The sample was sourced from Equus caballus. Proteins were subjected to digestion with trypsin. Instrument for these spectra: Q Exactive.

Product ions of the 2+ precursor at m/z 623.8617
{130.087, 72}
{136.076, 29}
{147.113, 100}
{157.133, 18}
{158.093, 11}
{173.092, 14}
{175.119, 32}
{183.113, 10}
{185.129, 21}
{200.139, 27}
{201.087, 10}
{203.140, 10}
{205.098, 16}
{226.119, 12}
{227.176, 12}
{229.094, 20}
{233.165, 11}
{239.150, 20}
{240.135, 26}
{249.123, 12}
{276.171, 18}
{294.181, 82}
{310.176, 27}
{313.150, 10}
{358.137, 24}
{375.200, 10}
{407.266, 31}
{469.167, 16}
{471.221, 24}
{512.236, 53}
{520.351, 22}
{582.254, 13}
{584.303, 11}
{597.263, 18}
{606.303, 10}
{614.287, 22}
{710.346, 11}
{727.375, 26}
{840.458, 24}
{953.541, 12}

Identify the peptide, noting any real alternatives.
- KQNNEILLFK 99%

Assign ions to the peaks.
y1: 147.113
y2: 294.181
y1-NH3: 130.087
y3: 407.266
b6: 727.375
b2-NH3: 240.135
b7: 840.458
internal-NNEI: 471.221
internal-NNE: 358.137
y4: 520.351
b5: 614.287
internal-NN: 229.094
b2-H2O: 239.150
b5-NH3: 597.263
y2-H2O: 276.171
b8: 953.541
internal-IL: 227.176
b6-NH3: 710.346

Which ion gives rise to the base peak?
m/z: 147.113 | Ion: y1 | Description: the last residue (K), charge 1+